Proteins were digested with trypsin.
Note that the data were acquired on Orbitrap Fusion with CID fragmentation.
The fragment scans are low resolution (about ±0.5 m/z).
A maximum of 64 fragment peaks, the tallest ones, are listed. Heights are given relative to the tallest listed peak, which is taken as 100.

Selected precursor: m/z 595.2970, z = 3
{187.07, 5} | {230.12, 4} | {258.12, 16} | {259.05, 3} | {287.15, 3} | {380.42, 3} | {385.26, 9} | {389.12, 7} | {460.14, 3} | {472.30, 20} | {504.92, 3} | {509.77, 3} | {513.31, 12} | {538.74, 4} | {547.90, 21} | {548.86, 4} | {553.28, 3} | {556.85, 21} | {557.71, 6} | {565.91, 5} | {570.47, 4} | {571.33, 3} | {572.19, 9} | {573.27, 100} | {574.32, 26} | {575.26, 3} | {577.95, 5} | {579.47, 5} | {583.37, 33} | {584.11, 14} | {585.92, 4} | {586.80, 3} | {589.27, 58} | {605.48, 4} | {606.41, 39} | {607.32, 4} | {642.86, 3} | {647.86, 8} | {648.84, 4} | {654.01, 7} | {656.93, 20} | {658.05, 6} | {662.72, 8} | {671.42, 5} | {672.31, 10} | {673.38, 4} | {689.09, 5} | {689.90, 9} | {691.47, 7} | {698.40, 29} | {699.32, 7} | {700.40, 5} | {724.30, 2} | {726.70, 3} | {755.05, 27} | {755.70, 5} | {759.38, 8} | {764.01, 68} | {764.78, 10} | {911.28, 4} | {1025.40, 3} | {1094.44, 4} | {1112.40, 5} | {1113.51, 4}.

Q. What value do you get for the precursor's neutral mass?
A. That works out to 1782.869 Da: (m/z − 1.00728) × 3.

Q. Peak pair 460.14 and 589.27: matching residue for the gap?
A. The residue matching the gap of 129.13 is glutamate (E), residue mass 129.04.

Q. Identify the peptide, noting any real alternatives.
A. AWMAEK(+8)DANSVTSSLR(+10) (prob. 0.99)

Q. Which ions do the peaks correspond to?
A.
- a2+, 230.12
- b2+, 258.12
- y5++, 287.15
- y3+, 385.26
- b3+, 389.12
- b4+, 460.14
- y4+, 472.30
- b9++, 513.31
- b10-H2O++, 547.90
- b10++, 556.85
- y5+, 573.27
- y5+ isotope, 574.32
- b5+, 589.27
- b11++, 606.41
- b12++, 656.93
- y6+, 672.31
- y6+ isotope, 673.38
- y13++, 698.40
- y14-H2O++, 755.05
- y7+, 759.38
- y14++, 764.01
- b9+, 1025.40
- b10-H2O+, 1094.44
- b10+, 1112.40
- b10+ isotope, 1113.51